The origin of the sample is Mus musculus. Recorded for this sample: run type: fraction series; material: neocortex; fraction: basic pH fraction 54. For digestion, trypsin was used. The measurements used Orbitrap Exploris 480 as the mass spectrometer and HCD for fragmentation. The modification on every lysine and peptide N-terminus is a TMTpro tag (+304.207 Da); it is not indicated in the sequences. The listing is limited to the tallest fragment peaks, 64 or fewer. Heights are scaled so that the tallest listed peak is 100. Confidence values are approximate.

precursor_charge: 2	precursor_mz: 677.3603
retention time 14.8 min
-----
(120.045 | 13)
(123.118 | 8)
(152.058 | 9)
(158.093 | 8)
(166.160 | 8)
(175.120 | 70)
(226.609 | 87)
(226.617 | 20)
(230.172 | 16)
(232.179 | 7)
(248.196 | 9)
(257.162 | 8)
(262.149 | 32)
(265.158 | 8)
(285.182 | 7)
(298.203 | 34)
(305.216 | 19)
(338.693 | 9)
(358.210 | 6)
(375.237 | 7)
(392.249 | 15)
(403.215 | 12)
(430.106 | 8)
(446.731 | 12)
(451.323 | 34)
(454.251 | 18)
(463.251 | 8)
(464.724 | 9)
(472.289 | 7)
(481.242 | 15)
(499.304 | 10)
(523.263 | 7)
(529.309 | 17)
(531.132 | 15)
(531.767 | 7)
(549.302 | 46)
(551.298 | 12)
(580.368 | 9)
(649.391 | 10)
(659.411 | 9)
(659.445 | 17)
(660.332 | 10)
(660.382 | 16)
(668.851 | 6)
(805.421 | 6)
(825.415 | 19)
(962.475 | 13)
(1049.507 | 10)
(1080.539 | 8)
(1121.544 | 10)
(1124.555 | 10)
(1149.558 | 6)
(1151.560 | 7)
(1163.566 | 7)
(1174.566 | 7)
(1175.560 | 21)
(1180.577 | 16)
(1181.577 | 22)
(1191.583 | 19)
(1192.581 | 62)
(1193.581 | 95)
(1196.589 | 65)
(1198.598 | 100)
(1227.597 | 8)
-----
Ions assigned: 158.093 is y1-NH3, 175.120 is y1, 257.162 is y2-NH3, 305.216 is cleaved tag, 358.210 is y3-NH3, 375.237 is y3, 392.249 is b1, 403.215 is b4++, 446.731 is b5++, 481.242 is b6-H2O++, 529.309 is b2, 531.767 is b7-H2O++, 549.302 is y5, 660.332 is y6-H2O, 668.851 is precursor-NH3++, 805.421 is b4, 825.415 is y7, 962.475 is y8, 1080.539 is b7
Peptide matches:
1. SHFESSTVR, probability 0.99
Modified residues: only the fixed ones
Molecular formula: C52[13C]7H93N15[15N]2O19
Theoretical neutral mass: 1352.7009 Da
Error: +3.8 ppm
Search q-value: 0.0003
Source protein: Band 4.1-like protein 3 (Epb41l3, Q9WV92)
Taxon: Mus musculus
Order taken from the database: F3-E4